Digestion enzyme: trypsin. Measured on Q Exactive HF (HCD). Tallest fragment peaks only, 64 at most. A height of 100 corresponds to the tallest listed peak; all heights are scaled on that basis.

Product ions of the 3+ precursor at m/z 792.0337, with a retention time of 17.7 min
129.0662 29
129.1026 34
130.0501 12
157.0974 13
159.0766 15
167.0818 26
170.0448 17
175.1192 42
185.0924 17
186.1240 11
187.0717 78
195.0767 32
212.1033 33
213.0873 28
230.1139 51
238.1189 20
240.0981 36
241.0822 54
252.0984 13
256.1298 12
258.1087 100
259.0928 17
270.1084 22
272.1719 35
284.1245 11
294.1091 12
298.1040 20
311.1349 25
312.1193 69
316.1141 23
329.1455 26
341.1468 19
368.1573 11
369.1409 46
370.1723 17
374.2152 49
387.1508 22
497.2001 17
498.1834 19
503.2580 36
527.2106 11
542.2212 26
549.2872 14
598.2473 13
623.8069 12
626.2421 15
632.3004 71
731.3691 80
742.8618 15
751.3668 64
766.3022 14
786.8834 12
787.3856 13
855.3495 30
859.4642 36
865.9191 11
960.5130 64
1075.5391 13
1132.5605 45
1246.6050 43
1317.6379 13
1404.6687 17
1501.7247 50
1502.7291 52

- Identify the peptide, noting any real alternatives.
  1. QEAGEEGTAPSANGDTKVEEAQR, probability 99%

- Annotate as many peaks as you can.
  129.0662 (int(AG)); 157.0974 (int(PS-CO)); 159.0766 (int(GT)); 167.0818 (int(PS-H2O)); 175.1192 (y1); 185.0924 (int(PS)); 187.0717 (int(GE)); 230.1139 (a2); 238.1189 (int(APS-H2O)); 240.0981 (b2-H2O); 241.0822 (b2-NH3); 256.1298 (int(APS)); 258.1087 (b2); 259.0928 (int(EE)); 298.1040 (int(GEE-H2O)); 311.1349 (b3-H2O); 312.1193 (b3-NH3); 316.1141 (int(GEE)); 329.1455 (b3); 368.1573 (b4-H2O); 369.1409 (b4-NH3); 370.1723 (int(PSAN)); 374.2152 (y3); 387.1508 (int(EAGE)); 497.2001 (b5-H2O); 498.1834 (b5-NH3); 503.2580 (y4); 542.2212 (int(PSANGD)); 623.8069 (y11²⁺); 626.2421 (b6-H2O); 632.3004 (y5); 731.3691 (y6); 751.3668 (y14²⁺); 786.8834 (y15²⁺); 787.3856 (y15²⁺ iso1); 855.3495 (b9-H2O); 859.4642 (y7); 865.9191 (y17²⁺); 960.5130 (y8); 1075.5391 (y9); 1132.5605 (y10); 1246.6050 (y11); 1317.6379 (y12); 1404.6687 (y13); 1501.7247 (y14); 1502.7291 (y14 iso1)